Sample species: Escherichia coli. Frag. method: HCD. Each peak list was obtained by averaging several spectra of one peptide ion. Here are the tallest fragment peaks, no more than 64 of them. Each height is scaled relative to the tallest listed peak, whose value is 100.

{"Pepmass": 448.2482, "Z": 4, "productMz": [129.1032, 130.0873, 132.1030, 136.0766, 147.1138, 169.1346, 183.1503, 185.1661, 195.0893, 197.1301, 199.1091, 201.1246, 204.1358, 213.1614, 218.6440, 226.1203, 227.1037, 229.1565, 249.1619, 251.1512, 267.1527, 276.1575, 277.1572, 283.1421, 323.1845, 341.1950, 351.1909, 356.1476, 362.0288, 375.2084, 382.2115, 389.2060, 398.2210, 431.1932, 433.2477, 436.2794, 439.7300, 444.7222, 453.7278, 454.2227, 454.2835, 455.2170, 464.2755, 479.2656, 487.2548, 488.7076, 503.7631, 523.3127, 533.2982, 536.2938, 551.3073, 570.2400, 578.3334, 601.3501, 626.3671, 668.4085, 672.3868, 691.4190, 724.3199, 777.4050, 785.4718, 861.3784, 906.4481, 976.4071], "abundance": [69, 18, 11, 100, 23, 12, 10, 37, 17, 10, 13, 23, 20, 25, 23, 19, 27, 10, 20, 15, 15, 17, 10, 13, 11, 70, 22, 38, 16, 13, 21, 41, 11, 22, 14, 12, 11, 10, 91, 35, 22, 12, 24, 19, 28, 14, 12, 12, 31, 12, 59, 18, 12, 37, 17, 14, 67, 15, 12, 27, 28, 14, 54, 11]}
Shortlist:
1) RHGLSPEEVLAFIHGK - 0.99
Matched intensity: 66%
Bond coverage: 12 of 15
Marked peaks: 453.7278 = b8++ | 341.1950 = y3 | 129.1032 = y1-H2O | 672.3868 = y6 | 551.3073 = b5 | 906.4481 = b8 | 389.2060 = b7++ | 356.1476 = internal PEE | 185.1661 = internal VL-CO | 601.3501 = y5 | 454.2227 = b8++ iso1 | 533.2982 = b5-H2O | 785.4718 = y7 | 777.4050 = b7 | 227.1037 = internal PE | 213.1614 = internal VL | 464.2755 = b4 | 201.1246 = internal LS | 147.1138 = y1 | 454.2835 = y4 | 351.1909 = b3 | 204.1358 = y2 | 130.0873 = y1-NH3 | 276.1575 = b5++ | 195.0893 = internal HG | 251.1512 = internal IH | 267.1527 = b5-H2O++ | 199.1091 = internal PE-CO | 455.2170 = internal PEEV | 523.3127 = a5 | 436.2794 = a4 | 398.2210 = internal FIH | 323.1845 = y3-H2O | 444.7222 = b8-H2O++